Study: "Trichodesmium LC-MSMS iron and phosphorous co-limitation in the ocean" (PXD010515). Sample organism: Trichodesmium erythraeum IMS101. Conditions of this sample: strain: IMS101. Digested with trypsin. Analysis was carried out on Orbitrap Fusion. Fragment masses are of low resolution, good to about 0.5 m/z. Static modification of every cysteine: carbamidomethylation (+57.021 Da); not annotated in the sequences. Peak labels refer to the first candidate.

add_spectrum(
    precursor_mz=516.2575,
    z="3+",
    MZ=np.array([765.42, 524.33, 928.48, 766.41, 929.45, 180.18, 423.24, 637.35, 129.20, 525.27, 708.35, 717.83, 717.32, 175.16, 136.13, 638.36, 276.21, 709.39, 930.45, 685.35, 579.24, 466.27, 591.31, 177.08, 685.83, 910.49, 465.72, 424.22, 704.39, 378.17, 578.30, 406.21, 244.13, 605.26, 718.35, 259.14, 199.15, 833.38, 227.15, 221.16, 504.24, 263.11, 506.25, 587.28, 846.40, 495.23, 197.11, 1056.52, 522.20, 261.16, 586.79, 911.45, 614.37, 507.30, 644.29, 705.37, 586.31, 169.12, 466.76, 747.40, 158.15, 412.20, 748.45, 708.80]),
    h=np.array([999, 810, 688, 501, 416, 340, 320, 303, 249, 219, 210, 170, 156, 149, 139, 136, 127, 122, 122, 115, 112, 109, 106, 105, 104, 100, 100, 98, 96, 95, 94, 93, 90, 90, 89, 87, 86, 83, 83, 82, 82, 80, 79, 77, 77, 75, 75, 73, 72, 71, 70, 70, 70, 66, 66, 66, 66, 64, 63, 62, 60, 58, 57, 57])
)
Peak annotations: 136.13 = imm. Y, 158.15 = y1-NH3, 175.16 = y1, 259.14 = y2-NH3, 261.16 = b2, 276.21 = y2, 406.21 = y3-NH3, 423.24 = y3, 424.22 = y3 13C, 506.25 = y4-H2O, 524.33 = y4, 525.27 = y4 13C, 586.79 = y10(2+), 591.31 = a5, 637.35 = y5, 638.36 = y5 13C, 644.29 = y11(2+), 708.35 = y6 or y12-H2O(2+), 717.83 = y12(2+), 747.40 = y7-H2O, 765.42 = y7, 766.41 = y7 13C, 910.49 = b8 or y8-H2O, 928.48 = y8, 929.45 = y8 13C, 1056.52 = y9
Match: IM[Oxidation]DDKYGALTFTR
Confidence: very strong
Modifications: oxidation on M2
Mass error: +0.6 ppm
Explained intensity: 62%
Bond coverage: 11 of 12
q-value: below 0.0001
From protein: Elongation factor G 2 (fusA2, Q10W80)
Position in protein: 315-327
Stretches of unproven order: G7-A8